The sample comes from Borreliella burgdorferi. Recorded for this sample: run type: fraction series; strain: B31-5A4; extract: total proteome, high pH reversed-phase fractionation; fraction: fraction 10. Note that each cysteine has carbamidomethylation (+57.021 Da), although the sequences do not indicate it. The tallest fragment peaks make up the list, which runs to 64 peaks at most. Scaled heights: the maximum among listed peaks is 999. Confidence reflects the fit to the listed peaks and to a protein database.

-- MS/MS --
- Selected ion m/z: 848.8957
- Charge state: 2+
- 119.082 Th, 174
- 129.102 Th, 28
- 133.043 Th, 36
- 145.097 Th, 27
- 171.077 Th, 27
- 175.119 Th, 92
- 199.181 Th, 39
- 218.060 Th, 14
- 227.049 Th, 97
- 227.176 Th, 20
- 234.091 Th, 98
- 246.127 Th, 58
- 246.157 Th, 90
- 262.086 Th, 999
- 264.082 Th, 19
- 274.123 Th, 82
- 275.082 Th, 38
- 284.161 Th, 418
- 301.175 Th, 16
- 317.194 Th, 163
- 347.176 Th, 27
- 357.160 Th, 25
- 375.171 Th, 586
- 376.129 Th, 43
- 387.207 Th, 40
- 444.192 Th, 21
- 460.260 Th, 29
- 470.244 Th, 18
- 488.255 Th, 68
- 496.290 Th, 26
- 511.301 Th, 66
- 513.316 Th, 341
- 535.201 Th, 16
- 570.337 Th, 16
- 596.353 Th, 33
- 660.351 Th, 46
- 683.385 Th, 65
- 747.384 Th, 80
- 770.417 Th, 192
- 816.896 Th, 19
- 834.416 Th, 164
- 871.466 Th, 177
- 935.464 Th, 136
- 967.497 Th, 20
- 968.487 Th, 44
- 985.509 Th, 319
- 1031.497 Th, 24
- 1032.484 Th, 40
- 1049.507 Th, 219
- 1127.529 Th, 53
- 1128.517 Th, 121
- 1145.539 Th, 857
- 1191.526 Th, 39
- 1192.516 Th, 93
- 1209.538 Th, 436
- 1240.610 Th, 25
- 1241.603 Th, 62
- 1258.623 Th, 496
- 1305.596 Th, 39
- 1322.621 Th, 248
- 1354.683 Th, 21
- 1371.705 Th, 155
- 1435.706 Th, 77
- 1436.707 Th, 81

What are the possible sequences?
1) TCIICNTSSM[Oxidation]PVAAR, high

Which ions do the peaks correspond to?
  133.043 immonium C(cam)
  175.119 y1
  199.181 int II-CO
  227.176 int II
  234.091 a2
  246.127 int CI-CO
  246.157 y2
  262.086 b2
  274.123 int CI
  275.082 int CN
  317.194 y3
  347.176 a3
  357.160 b3-H2O
  375.171 b3
  376.129 int CNT
  387.207 int CII
  460.260 a4
  470.244 b4-H2O
  488.255 b4
  496.290 y5-NH3
  513.316 y5
  596.353 y6-CH4SO
  660.351 y6
  683.385 y7-CH4SO
  747.384 y7
  770.417 y8-CH4SO
  816.896 precursor-CH4SO++
  834.416 y8
  871.466 y9-CH4SO
  935.464 y9
  985.509 y10-CH4SO
  1031.497 y10-H2O
  1032.484 y10-NH3
  1049.507 y10
  1145.539 y11-CH4SO
  1191.526 y11-H2O
  1192.516 y11-NH3
  1209.538 y11
  1258.623 y12-CH4SO
  1305.596 y12-NH3
  1322.621 y12
  1371.705 y13-CH4SO
  1435.706 y13
  1436.707 y13 M+1

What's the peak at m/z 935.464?
That's y9 at m/z 935.464, in other words the last 9 residues (TSSMPVAAR), charge 1+.

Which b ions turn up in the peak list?
b2, b3 and b4.

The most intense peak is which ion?
The peak at m/z 262.086 is b2: the first 2 residues (TC), charge 1+.

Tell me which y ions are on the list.
y1, y2, y3, y5, y6, y7, y8, y9, y10, y11, y12 and y13.